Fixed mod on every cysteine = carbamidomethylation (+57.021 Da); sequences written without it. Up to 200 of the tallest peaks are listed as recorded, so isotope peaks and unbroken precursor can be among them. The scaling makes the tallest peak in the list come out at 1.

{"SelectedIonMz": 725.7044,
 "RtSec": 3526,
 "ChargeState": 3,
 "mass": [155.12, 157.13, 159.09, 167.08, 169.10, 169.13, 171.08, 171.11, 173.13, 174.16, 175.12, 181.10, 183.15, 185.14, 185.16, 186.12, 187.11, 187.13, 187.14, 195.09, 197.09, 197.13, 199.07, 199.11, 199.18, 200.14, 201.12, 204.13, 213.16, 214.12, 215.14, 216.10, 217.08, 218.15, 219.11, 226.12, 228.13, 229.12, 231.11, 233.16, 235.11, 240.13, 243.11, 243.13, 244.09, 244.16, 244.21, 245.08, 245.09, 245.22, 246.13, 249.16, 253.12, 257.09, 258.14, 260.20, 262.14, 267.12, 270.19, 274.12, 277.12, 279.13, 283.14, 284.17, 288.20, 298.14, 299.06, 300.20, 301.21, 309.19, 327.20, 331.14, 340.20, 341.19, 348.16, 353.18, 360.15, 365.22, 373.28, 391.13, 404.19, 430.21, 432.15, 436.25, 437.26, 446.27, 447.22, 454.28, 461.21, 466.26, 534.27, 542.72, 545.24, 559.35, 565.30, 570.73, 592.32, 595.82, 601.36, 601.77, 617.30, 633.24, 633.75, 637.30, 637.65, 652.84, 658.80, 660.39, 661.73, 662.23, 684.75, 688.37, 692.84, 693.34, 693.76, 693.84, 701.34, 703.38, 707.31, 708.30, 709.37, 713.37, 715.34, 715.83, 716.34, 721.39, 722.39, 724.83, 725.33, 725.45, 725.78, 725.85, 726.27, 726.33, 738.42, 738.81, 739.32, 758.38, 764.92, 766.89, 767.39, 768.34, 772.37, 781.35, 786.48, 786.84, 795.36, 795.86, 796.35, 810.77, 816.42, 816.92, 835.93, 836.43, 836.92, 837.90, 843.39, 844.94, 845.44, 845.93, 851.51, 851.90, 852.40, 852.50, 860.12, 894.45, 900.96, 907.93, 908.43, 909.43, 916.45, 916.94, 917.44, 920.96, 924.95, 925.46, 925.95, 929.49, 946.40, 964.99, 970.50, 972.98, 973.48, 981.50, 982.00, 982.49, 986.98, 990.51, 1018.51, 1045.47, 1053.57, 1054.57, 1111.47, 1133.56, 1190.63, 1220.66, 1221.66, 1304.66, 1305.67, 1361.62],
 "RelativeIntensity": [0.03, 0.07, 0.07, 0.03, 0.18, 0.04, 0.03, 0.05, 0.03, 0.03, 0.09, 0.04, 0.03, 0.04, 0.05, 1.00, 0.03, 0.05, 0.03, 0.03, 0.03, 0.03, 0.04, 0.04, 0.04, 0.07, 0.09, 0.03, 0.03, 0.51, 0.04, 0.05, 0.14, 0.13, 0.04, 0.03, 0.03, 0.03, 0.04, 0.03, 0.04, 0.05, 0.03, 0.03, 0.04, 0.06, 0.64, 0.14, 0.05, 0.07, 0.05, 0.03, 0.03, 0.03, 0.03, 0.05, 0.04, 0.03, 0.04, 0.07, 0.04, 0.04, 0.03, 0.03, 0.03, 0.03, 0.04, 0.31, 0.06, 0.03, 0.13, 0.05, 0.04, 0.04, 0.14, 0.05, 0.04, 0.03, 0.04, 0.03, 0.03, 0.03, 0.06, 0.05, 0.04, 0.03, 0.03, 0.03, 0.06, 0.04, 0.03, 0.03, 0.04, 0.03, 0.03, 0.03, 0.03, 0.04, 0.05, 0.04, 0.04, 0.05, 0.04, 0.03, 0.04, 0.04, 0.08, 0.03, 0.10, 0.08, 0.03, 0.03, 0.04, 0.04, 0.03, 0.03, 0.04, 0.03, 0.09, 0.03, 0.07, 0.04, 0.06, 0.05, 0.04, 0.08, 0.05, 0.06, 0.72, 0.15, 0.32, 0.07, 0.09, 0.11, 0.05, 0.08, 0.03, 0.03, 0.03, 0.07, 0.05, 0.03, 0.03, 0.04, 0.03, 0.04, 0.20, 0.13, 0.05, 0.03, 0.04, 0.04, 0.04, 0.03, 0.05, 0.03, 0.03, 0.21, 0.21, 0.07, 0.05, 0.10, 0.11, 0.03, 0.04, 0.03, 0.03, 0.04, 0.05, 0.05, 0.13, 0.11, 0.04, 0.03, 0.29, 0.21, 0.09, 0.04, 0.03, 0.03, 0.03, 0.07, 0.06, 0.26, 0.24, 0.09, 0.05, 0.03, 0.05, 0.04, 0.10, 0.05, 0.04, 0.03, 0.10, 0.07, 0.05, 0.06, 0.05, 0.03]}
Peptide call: NVLCGVDLNHSDIHNNLIK [0.99]
Error: +0.5 ppm; Share of listed intensity explained: 39%; Backbone bonds with an ion: 15 of 18; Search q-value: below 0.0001; Protein match: Leucine-rich repeat containing protein (EHI_183260, C4LV97); Location: 100-118; Taxon: Entamoeba histolytica; Neutral mass: 2174.091 Da; Residues whose order the peaks leave open: N1-V2, S11-D12, I18-K19
Ion assignments:
| m/z | ion |
|---|---|
| 260.20 | y2+ |
| 373.28 | y3+ |
| 187.14 | y3++ |
| 244.16 | y4++ |
| 601.36 | y5+ |
| 738.42 | y6+ |
| 851.51 | y7+ |
| 1053.57 | y9+ |
| 1190.63 | y10+ |
| 595.82 | y10++ |
| 1304.66 | y11+ |
| 652.84 | y11++ |
| 709.37 | y12++ |
| 766.89 | y13++ |
| 816.42 | y14++ |
| 844.94 | y15++ |
| 924.95 | y16++ |
| 981.50 | y17++ |
| 214.12 | b2+ |
| 327.20 | b3+ |
| 721.39 | y6-NH3+ |
| 758.38 | y13-NH3++ |
| 835.93 | y15-H2O++ |
| 916.45 | y16-NH3++ |
| 972.98 | y17-NH3++ |
| 197.09 | b2-NH3+ |
| 309.19 | b3-H2O+ |
| 186.12 | a2+ |
| 185.16 | int. VL-CO |
| 200.14 | int. LN-CO |
| 201.12 | int. DL-CO |
| 213.16 | int. VL |
| 228.13 | int. LN |
| 229.12 | int. DL |
| 246.13 | int. LC-CO |
| 274.12 | int. LC |
| 331.14 | int. LCG |
| 430.21 | int. VLCG |
| 432.15 | int. CGVD |
| 187.13 | a2+ isotope |
| 722.39 | y6-NH3+ isotope |
| 767.39 | y13++ isotope |
| 816.92 | y14++ isotope |
| 836.43 | y15-H2O++ isotope |
| 845.44 | y15++ isotope |
| 916.94 | y16-NH3++ isotope |
| 917.44 | y16-NH3++ 2nd isotope |
| 925.46 | y16++ isotope |
| 925.95 | y16++ 2nd isotope |
| 973.48 | y17-NH3++ isotope |
| 982.00 | y17++ isotope |
| 982.49 | y17++ 2nd isotope |
| 1054.57 | y9+ isotope |
| 1305.67 | y11+ isotope |

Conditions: The biological material was derived from Entamoeba histolytica HM-1:IMSS. Sample conditions: strain: HM-1:IMSS; material: trophozoites; genotype: empty vector (pEhEx-HA mock); treatment: DSP crosslinking; medium: BIS medium; extract: anti-HA co-immunoprecipitation eluate. Digestion was done with trypsin. Acquisition was done on Orbitrap Fusion Lumos.